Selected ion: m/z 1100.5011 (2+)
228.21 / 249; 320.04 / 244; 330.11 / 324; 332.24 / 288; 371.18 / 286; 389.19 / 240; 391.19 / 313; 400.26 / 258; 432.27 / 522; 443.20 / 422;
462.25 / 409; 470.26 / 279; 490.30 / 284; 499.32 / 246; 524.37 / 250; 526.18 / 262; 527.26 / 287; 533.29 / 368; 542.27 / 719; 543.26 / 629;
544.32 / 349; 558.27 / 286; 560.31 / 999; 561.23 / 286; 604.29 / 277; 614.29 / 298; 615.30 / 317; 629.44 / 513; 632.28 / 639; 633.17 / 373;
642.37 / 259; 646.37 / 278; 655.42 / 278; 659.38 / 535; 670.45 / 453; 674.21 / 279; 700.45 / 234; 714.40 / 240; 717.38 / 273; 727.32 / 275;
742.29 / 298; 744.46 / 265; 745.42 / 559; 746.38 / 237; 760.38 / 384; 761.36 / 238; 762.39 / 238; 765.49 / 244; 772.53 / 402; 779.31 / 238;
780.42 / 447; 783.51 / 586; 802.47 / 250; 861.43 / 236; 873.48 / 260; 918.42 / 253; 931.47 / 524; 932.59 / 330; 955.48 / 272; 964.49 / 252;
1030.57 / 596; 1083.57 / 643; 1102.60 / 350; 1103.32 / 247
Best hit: AVGFDAALGEVSTGQSDGM(+15.99)IAGM
Est. probability: 90%
Alternatives: none in contention
Mods: oxidation on M19
Elemental formula: C91H146N24O35S2
Mass error: +2.4 ppm
Bonds covered: 9 of 22
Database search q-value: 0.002
Order not shown by the fragments: A1-G3, F4-D5, T13-M19, I20-M23
Interpreted peaks:
m/z 1083.57: y11
m/z 632.28: b7
m/z 1030.57: b11
m/z 745.42: b8
m/z 931.47: b10
m/z 462.25: a5
m/z 533.29: a6
m/z 932.59: b10 iso1
m/z 391.19: y4
m/z 614.29: b7-H2O
m/z 490.30: b5
m/z 604.29: a7
m/z 727.32: b8-H2O
m/z 717.38: a8
m/z 802.47: b9
m/z 228.21: b3
m/z 779.31: y8-H2O
m/z 746.38: b8 iso1

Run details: Sample details: organism: enrichment culture (Acetobacterium wieringae and Comamonas sp.); material: cells; medium: H2/bicarbonate minimal medium; treatment: no isoprene; time: 10 days. Digestion enzyme: trypsin. Fragmentation: HCD; instrument: Orbitrap Fusion Lumos. MS2 resolution: low (0.5 m/z tolerance).